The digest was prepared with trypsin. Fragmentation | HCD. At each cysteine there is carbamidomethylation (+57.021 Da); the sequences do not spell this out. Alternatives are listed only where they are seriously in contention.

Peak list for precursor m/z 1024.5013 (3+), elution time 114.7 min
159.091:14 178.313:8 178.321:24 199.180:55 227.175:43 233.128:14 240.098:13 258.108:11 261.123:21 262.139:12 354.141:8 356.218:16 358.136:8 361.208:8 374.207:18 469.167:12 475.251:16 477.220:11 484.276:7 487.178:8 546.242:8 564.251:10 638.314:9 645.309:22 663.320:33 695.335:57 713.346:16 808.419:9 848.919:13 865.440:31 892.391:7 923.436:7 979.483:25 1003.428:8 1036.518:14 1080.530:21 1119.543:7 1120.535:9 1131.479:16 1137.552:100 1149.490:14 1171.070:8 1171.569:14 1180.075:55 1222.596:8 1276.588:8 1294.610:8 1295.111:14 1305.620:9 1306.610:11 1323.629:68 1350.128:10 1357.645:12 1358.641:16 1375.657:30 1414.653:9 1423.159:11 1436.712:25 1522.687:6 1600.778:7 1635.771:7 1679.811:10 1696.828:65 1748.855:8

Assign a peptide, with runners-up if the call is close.
LLEQNDPGNAHSVPYLWGTNGIGYNVDK
How sure: 0.99

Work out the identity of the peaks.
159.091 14 Imm-W
178.313 8 unknown
178.321 24 unknown
199.180 55 a2
227.175 43 b2
233.128 14 int PY-CO
240.098 13 int EQ-H2O
258.108 11 int EQ
261.123 21 int PY
262.139 12 y2
354.141 8 unknown
356.218 16 b3
358.136 8 int QND
361.208 8 y3
374.207 18 int PYL
469.167 12 unknown
475.251 16 y4
477.220 11 int PGNAH
484.276 7 b4
487.178 8 int EQND
546.242 8 unknown
564.251 10 int PGNAHS
638.314 9 y5
645.309 22 unknown
663.320 33 unknown
695.335 57 y6
713.346 16 b6
808.419 9 y7
848.919 13 y15²⁺
865.440 31 y8
892.391 7 unknown
923.436 7 unknown
979.483 25 y9
1003.428 8 unknown
1036.518 14 unknown
1080.530 21 y10
1119.543 7 y11-H2O
1120.535 9 y11-NH3
1131.479 16 unknown
1137.552 100 y11
1149.490 14 unknown
1171.070 8 y22-H2O²⁺
1171.569 14 y22-H2O²⁺ M+1
1180.075 55 y22²⁺
1222.596 8 unknown
1276.588 8 b12
1294.610 8 y24²⁺
1295.111 14 y24²⁺ M+1
1305.620 9 y12-H2O
1306.610 11 y12-NH3
1323.629 68 y12
1350.128 10 y25-NH3²⁺
1357.645 12 b13-H2O
1358.641 16 y25²⁺
1375.657 30 b13
1414.653 9 y26-NH3²⁺
1423.159 11 y26²⁺
1436.712 25 y13
1522.687 6 unknown
1600.778 7 unknown
1635.771 7 b15
1679.811 10 y15-NH3
1696.828 65 y15
1748.855 8 b16

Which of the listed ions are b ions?
b2, b3, b4, b6, b12, b13, b15 and b16.

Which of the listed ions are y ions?
y2, y3, y4, y5, y6, y7, y8, y9, y10, y11, y12, y13, y15, y22, y24, y25 and y26.